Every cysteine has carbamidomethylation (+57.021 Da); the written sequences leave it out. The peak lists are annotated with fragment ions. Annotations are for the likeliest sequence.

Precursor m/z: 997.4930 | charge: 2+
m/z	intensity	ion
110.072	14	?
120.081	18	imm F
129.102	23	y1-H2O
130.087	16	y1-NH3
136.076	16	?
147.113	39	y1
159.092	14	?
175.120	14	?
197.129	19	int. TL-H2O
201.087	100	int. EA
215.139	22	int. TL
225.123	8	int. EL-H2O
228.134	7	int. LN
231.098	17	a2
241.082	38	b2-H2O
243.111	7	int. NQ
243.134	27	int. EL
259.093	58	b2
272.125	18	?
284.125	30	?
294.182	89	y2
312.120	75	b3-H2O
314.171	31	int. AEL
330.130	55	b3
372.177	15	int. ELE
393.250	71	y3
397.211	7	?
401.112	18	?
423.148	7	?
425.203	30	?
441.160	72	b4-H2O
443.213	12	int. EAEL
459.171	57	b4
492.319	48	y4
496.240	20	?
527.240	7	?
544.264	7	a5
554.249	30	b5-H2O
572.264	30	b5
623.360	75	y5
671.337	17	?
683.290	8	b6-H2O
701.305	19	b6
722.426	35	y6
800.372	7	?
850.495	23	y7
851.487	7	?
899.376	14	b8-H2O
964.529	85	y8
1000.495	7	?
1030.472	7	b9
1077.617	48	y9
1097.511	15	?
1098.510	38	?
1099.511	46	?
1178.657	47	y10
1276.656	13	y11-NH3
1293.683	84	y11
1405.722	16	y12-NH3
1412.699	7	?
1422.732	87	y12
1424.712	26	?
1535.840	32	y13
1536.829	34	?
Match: EEAELEDTLNQVMVVFK
Estimated confidence: 99%
Runners-up: none in contention
PTMs: none; Chemical formula: C87H140N20O31S; Monoisotopic mass: 1992.9714 Da; Precursor mass error: +0.0 ppm; Backbone bonds with an ion: 15 of 16; Precursor neutral mass: 1992.971 Da

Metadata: The analysed material came from Homo sapiens. The experiment used HCD for fragmentation.